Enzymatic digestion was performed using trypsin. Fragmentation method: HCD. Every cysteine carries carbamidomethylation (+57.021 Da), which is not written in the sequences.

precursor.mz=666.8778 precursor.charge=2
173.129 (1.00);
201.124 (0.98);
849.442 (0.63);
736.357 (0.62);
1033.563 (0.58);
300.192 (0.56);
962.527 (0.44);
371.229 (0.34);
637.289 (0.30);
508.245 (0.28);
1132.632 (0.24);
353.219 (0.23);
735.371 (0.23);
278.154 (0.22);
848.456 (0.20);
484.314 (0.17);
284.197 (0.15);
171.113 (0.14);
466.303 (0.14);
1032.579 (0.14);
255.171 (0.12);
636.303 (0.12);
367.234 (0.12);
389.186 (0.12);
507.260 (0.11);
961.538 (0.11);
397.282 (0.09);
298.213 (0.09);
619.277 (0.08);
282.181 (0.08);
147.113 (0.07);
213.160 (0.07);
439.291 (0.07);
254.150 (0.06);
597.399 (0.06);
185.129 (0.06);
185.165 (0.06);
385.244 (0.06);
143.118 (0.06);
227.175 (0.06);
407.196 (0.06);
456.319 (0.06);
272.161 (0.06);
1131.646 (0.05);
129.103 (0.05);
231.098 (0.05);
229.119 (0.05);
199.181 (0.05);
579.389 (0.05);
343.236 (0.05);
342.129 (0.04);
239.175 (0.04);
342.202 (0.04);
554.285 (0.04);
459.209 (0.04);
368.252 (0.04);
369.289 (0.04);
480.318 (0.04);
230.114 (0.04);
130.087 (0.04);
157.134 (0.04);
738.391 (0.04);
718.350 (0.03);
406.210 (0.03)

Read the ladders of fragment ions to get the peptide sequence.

Precursor neutral mass is 1331.741 Da (m/z 666.8778, charge state 2+).

y ions in order from the C-terminus, measured from water plus a proton (19.018):
y1 147.113: +128.095 = K
y2 278.154: +131.041 = M
y3 407.196: +129.042 = maybe E
y4 508.245: +101.049 = T
y5 637.289: +129.044 = E
y6 736.357: +99.068 = V
y7 849.442: +113.085 = L/I
y8 962.527: +113.085 = L/I
y9 1033.563: +71.036 = A
y10 1132.632: +99.069 = V
The whole peptide (MH+) lies 200.12 above the last y ion, matching perhaps L/I + S, or T + V (order unknown)

The b-ion series, read from the N-terminus, with a start of 1.007 (one proton):
b2 201.124: +200.117 = perhaps L/I + S, or T + V (order unknown)
b3 300.192: +99.068 = V
b4 371.229: +71.037 = A
b5 484.314: +113.085 = L/I
b6 597.399: +113.085 = L/I

Putting the steps together: [200.117]VALLVET[129.042]MK. This is not a full sequence. L is written for L/I.

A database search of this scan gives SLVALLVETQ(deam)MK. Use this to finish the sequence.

200.117 = SL (calculated 200.116)
129.042 = Q(deam) (calculated 129.043)
Calculated mass 1331.737 Da; observed 1331.741 Da.

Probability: 99%
Fragment annotation: 129.103 (y(1)-H2O), 130.087 (y(1)-NH3), 143.118 (internal VA-CO), 147.113 (y(1)), 157.134 (internal AL-CO), 171.113 (internal VA), 173.129 (a(2)), 185.129 (internal AL), 185.165 (internal LV-CO), 199.181 (internal LL-CO), 201.124 (b(2)), 213.160 (internal LV), 227.175 (internal LL), 229.119 (internal VE), 231.098 (internal ET), 278.154 (y(2)), 282.181 (b(3)-H2O), 284.197 (internal LVA), 298.213 (internal ALL), 300.192 (b(3)), 342.202 (internal LVE), 343.236 (a(4)), 353.219 (b(4)-H2O), 371.229 (b(4)), 389.186 (y(3)-H2O), 397.282 (internal LVAL), 407.196 (y(3)), 456.319 (a(5)), 459.209 (internal VETQ(deam)), 466.303 (b(5)-H2O), 484.314 (b(5)), 508.245 (y(4)), 579.389 (b(6)-H2O), 597.399 (b(6)), 619.277 (y(5)-H2O), 637.289 (y(5)), 718.350 (y(6)-H2O), 736.357 (y(6)), 849.442 (y(7)), 962.527 (y(8)), 1033.563 (y(9)), 1132.632 (y(10))